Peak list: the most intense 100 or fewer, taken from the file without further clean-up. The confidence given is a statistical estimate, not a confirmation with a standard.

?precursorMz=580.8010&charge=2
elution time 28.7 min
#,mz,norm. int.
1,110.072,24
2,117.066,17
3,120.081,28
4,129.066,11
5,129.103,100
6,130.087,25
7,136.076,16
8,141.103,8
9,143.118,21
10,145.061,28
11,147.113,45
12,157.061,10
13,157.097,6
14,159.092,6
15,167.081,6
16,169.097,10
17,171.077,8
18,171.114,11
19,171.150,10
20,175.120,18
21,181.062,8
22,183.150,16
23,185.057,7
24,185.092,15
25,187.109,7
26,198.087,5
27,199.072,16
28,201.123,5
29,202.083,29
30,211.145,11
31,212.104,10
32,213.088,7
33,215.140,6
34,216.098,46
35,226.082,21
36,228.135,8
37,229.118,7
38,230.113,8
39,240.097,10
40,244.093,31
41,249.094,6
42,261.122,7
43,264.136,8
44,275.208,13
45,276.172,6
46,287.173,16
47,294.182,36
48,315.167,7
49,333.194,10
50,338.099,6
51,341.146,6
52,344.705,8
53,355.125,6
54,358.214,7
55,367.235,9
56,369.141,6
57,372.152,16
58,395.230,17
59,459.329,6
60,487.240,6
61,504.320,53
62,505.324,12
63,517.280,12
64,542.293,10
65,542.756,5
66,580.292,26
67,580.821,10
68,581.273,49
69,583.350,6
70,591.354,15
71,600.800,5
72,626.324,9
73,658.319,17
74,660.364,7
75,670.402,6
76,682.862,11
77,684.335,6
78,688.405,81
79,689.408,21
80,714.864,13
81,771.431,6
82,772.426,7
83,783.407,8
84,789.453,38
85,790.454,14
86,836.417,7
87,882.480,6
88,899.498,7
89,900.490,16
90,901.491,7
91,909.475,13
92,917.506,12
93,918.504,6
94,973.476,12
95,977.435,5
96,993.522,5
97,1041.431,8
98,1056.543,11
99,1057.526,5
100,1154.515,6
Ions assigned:
mz,ion
147.11,y1
294.18,y2
504.32,y4
591.35,y5
688.41,y6
344.71,y6^2+
789.45,y7
395.23,y7^2+
917.51,y8
244.09,b2
372.15,b3
129.10,y1-H2O
130.09,y1-NH3
276.17,y2-H2O
287.17,y5-H2O^2+
772.43,y7-NH3
899.50,y8-H2O
900.49,y8-NH3
226.08,b2-H2O
355.13,b3-NH3
216.10,a2
157.10,int PS-CO
167.08,int PS-H2O
183.15,int PI-CO
185.09,int PS
211.15,int PI
212.10,int QT-H2O
230.11,int QT
358.21,int PIF
120.08,imm. F
505.32,y4 isotope
689.41,y6 isotope
790.45,y7 isotope
901.49,y8-NH3 isotope
918.50,y8 isotope
What it could be:
- NEQTPSPIFK, 0.99
Chemical formula: C52H81N13O17
Error: +0.1 ppm
Intensity explained: 53%
Bonds covered: 7 of 9
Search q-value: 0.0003
Measured neutral mass: 1159.587 Da
Residues whose order the peaks leave open: N1-E2, P7-I8
Further peaks fit a co-eluting peptide: SGGLLDVQHDM[+15.9949]DALKK [z=3] - b2 145.06, b3 202.08, y2 275.21, b4 315.17, y4 459.33, y7 836.42, y8 973.48

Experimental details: Peptides were generated by digestion with trypsin. Fragmentation mode: HCD.